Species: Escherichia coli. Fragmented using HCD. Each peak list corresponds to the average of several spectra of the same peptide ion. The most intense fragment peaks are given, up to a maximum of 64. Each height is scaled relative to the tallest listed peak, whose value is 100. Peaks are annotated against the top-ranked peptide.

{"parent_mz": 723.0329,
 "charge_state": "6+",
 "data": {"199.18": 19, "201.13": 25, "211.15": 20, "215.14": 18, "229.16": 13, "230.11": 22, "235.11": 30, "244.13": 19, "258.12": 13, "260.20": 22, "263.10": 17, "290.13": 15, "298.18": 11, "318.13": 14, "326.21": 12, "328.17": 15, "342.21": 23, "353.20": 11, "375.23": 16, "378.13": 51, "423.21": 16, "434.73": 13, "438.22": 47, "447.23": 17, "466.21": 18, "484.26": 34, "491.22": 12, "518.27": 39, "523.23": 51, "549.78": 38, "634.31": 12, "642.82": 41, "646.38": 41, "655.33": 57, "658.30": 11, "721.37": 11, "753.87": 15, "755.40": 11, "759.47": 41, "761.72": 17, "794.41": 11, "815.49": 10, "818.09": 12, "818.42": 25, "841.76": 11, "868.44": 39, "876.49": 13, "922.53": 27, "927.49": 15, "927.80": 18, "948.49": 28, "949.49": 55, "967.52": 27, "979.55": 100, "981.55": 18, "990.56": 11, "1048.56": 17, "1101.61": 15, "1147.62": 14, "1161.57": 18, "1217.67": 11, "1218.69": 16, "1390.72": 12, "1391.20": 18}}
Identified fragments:
447.23,y5
518.27,y6
655.33,y7
328.17,y7^2+
868.44,y9
434.73,y9^2+
967.52,y10
484.26,y10^2+
549.78,y11^2+
642.82,y12^2+
263.10,b2
378.13,b3
491.22,b4
753.87,b12^2+
794.41,b21^3+
818.09,b22^3+
841.76,b23^3+
634.31,y12-17^2+
235.11,a2
244.13,internal-TAA
342.21,internal-LDL
818.42,b22^3+ isotope
Best hit: DFDIFLDLKFHDIPNTAAHAVAAAADLGVWMVNVHASGGAR
Estimated confidence: 0.90
Modified residues: none; Elemental formula: C196H294N54O56S; Calculated monoisotopic mass: 4332.1538 Da; Matched intensity: 38%